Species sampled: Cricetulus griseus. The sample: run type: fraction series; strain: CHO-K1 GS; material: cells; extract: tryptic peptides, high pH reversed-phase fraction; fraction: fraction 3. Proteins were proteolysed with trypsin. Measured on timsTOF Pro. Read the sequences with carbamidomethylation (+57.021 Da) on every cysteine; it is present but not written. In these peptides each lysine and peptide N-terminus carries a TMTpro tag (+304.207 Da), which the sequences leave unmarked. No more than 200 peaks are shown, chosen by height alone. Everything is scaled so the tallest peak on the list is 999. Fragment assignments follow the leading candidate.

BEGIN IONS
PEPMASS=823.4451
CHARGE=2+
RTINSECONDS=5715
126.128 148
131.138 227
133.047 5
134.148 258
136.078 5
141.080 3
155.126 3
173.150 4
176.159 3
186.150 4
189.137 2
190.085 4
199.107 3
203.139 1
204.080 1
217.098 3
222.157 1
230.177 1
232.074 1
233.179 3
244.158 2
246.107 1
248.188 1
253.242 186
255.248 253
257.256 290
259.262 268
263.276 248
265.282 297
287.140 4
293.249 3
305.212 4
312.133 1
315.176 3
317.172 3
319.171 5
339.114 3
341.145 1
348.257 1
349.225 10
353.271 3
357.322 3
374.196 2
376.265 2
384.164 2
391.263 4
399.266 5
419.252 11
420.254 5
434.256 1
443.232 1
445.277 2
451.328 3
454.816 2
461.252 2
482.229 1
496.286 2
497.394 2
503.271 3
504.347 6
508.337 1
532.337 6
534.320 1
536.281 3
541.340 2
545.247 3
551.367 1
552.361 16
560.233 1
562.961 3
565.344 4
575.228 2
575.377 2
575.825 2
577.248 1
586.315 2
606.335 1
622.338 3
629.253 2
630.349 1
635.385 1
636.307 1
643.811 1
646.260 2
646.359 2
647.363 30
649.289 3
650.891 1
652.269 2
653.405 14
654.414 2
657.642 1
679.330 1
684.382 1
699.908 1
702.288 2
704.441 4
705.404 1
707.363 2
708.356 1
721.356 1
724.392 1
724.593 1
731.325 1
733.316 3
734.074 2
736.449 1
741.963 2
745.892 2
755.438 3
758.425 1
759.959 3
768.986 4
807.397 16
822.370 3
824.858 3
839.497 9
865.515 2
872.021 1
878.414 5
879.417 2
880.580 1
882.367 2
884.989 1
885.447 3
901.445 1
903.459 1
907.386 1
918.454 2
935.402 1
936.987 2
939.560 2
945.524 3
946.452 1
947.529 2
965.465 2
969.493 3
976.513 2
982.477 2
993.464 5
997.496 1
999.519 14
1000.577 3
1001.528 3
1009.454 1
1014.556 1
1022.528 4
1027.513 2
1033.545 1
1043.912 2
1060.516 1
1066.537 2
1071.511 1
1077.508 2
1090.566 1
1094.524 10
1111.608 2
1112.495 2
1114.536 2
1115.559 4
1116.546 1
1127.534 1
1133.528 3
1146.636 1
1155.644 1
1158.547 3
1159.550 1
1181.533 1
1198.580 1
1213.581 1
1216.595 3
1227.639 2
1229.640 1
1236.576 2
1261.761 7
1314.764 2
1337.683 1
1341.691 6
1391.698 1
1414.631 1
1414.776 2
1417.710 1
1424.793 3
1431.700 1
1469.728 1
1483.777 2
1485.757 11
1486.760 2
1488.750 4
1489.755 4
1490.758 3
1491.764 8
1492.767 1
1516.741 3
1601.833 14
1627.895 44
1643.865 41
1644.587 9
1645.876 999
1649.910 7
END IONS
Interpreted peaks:
y_2: 552.361
y_3: 653.405
y_4: 839.497
y_5: 999.519
y_6: 1114.536
y_7: 1227.639
b_1: 419.252
b_2: 532.337
b_3: 647.363
b_4: 807.397
b_5: 993.464
b_6: 1094.524
y_5-NH3: 982.477
b_6-NH3: 1077.508
a_1: 391.263
a_2: 504.347
prec: 1645.876
cleaved tag: 305.212
tag reporter: 126.128
tag reporter: 131.138
tag reporter: 134.148
b_1+i: 420.254
y_3+i: 654.414
Proposed peptide: NIDCWTTK (fairly high, 90%)
PTMs: only the fixed ones; Theoretical neutral mass: 1644.8791 Da; Intensity explained: 47%; Cleavages seen: 6 of 7; Measured neutral mass: 1644.876 Da; Order not shown by the fragments: T7-K8